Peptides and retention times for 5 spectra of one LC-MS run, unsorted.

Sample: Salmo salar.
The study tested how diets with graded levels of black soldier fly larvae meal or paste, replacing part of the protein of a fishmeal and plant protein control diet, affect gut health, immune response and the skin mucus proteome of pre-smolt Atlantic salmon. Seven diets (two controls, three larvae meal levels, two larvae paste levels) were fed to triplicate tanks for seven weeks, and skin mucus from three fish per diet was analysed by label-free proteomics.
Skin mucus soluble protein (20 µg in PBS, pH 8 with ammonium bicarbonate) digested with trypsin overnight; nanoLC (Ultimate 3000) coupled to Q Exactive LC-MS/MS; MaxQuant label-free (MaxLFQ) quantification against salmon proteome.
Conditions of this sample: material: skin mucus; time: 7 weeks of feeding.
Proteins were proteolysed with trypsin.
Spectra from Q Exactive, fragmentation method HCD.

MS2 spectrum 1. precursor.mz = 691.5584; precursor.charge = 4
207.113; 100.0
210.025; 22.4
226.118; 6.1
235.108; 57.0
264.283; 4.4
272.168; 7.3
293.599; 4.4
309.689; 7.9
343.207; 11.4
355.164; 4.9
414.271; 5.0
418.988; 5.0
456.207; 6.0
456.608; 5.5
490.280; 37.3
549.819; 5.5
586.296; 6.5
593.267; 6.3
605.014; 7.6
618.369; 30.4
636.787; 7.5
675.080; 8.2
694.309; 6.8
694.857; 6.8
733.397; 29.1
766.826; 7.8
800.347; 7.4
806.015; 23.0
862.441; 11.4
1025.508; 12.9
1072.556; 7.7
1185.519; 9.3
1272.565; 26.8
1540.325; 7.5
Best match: SFIPDKDEHYC(cam)VSC(cam)YEDKFAPR
How sure: 99%
Ion assignments: y2+ +PR (272.168); y3+ +A (343.207); y4+ +F (490.280); y5+ +K (618.369); y5++ (309.689); y6+ +D (733.397); y7+ +E (862.441); y8+ +Y (1025.508); y9+ +C(cam) (1185.519); y9++ (593.267); y10+ +S (1272.565); y10++ (636.787); y19+++ (806.015); b2+ +SF (235.108); a2+ (207.113); int PDKD (456.207)
Eluted at 33.6 min

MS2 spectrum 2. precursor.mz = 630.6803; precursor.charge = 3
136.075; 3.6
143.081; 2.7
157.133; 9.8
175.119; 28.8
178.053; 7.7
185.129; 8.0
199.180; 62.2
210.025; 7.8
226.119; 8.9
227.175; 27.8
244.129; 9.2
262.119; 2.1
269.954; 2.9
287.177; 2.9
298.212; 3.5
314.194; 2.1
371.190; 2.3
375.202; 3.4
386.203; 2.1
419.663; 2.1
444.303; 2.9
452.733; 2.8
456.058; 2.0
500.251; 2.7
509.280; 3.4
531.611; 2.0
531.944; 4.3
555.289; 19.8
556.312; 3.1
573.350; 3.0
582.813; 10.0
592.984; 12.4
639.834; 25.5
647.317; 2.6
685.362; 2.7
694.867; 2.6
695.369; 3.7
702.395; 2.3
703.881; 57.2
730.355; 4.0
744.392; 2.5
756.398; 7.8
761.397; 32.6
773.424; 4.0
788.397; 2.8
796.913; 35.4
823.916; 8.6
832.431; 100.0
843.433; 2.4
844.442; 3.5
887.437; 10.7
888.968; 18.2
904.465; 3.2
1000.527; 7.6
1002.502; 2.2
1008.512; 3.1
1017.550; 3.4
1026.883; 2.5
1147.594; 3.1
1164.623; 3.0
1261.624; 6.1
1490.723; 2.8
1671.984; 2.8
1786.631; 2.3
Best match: ILAADKNFIMAEELRR
How sure: 99%
Ion assignments: y1+ +R (175.119); y3+ +LR (444.303); y4+ +E (573.350); y4++ (287.177); y5+ +E (702.395); y6+ +A (773.424); y7+ +M (904.465); y7++ (452.733); y8+ +I (1017.550); y8++ (509.280); y9+ +F (1164.623); y9++ (582.813); y10++ +N (639.834); y11++ +K (703.881); y12++ +D (761.397); y13++ +A (796.913); y13+++ (531.611); y14++ +A (832.431); y14+++ (555.289); y15++ +L (888.968); y15+++ (592.984); b2+ +IL (227.175); b3+ +A (298.212); y2-NH3+ (314.194); y5-NH3+ (685.362); y6-NH3+ (756.398); y7-NH3+ (887.437); y8-NH3+ (1000.527); y9-NH3+ (1147.594); y10-NH3+ (1261.624); y11-NH3++ (695.369); y13-NH3++ (788.397); y14-NH3++ (823.916); a2+ (199.180); int AA (143.081); int LA-CO (157.133); int LA (185.129); int DK (244.129); int NF (262.119); int LAAD (371.190); int NFI (375.202); int AADK (386.203)
Eluted at 33.9 min

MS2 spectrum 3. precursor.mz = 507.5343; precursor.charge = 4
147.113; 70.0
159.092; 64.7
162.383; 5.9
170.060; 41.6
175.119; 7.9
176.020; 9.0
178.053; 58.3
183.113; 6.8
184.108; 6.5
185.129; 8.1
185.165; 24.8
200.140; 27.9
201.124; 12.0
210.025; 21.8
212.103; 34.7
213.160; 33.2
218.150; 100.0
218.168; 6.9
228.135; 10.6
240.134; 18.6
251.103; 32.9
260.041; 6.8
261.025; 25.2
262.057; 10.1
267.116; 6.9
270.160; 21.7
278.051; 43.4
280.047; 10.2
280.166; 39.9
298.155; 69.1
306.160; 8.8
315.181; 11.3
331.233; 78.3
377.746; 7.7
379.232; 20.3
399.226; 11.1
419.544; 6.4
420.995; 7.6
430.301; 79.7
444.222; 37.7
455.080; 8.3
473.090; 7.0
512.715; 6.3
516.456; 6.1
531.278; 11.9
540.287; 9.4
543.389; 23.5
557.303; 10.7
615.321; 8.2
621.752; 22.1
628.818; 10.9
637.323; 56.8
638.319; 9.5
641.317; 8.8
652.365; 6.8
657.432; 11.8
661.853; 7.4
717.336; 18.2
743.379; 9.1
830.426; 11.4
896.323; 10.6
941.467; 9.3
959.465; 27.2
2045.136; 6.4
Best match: WKELGEKLSSDPNIVIAK
How sure: 99%
Ion assignments: y1+ +K (147.113); y2+ +A (218.150); y3+ +I (331.233); y4+ +V (430.301); y5+ +I (543.389); y6+ +N (657.432); y7++ +P (377.746); b2+ +WK (315.181); b3+ +E (444.222); b4+ +L (557.303); b6+ +GE (743.379); b11++ (637.323); y2-H2O+ (200.140); y2-NH3+ (201.124); b2-NH3+ (298.155); b4-NH3+ (540.287); b11-NH3++ (628.818); int PN-CO (184.108); int IA (185.129); int IV-CO (185.165); int PN (212.103); int IV (213.160); int NI (228.135); Imm-W (159.092)
Eluted at 32.1 min

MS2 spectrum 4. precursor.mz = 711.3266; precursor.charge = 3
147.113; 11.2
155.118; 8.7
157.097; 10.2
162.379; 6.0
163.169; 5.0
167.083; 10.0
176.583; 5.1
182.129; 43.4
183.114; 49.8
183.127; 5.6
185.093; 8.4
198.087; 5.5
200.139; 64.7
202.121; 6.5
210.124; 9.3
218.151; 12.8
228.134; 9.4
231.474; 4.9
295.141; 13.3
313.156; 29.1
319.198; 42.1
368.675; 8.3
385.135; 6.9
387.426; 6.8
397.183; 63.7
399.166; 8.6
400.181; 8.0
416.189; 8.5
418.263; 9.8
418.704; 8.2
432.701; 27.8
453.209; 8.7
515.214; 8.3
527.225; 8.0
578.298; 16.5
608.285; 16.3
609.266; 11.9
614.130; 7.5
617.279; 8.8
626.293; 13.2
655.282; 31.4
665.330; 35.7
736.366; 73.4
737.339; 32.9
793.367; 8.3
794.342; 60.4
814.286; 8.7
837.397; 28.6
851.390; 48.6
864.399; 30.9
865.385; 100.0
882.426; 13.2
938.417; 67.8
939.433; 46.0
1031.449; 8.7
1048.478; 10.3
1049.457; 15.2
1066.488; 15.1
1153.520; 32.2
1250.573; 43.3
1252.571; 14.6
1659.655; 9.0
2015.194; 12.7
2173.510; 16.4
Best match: QVSSSHQGAPSQSDASC(cam)VTAK
How sure: 99%
Ion assignments: y1+ +K (147.113); y2+ +A (218.151); y3+ +T (319.198); y4+ +V (418.263); y5+ +C(cam) (578.298); y6+ +S (665.330); y7+ +A (736.366); y8+ +D (851.390); y9+ +S (938.417); y11+ +SQ (1153.520); y12+ +P (1250.573); b2+ +QV (228.134); b6+ (626.293); b11+ (1066.488); y12-NH3++ (617.279); b2-H2O+ (210.124); b6-H2O+ (608.285); b6-NH3+ (609.266); b7-H2O++ (368.675); b8-H2O+ (793.367); b8-NH3+ (794.342); b8-H2O++ (397.183); b9-H2O+ (864.399); b9-NH3+ (865.385); b9-H2O++ (432.701); b11-H2O+ (1048.478); b11-NH3+ (1049.457); a2+ (200.139); int PS-CO (157.097); int PS-H2O (167.083); int PS (185.093); int PSQS (400.181); int PSQSD (515.214)
Eluted at 15.9 min

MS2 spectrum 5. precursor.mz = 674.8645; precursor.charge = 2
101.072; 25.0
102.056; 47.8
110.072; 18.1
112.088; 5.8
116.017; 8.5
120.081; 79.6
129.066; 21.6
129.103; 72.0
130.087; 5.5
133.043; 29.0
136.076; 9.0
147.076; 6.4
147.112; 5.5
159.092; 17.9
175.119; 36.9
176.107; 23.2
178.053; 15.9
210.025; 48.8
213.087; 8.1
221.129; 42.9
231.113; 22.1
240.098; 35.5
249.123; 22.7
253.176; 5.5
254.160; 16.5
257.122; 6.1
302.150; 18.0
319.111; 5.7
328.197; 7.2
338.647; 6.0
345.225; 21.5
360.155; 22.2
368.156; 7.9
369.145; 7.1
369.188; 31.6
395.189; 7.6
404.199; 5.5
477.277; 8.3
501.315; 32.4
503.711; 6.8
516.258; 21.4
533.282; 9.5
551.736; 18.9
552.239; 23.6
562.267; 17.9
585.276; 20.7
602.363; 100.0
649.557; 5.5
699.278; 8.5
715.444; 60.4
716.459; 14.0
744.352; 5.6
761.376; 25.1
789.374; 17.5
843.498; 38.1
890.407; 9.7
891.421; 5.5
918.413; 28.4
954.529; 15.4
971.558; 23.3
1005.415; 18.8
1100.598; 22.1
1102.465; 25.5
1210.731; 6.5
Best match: FTEQQITGVGLR
How sure: 99%
Ion assignments: y1+ +R (175.119); y3+ +GL (345.225); y5+ +GV (501.315); y6+ +T (602.363); y7+ +I (715.444); y8+ +Q (843.498); y9+ +Q (971.558); y10+ +E (1100.598); b2+ +FT (249.123); y3-NH3+ (328.197); y9-NH3+ (954.529); y9-H2O++ (477.277); b2-H2O+ (231.113); b3-H2O+ (360.155); a2+ (221.129); int QQ (257.122); Imm-Q (101.072); Imm-E (102.056); Imm-R-NH3 (112.088); Imm-F (120.081)
Eluted at 34.6 min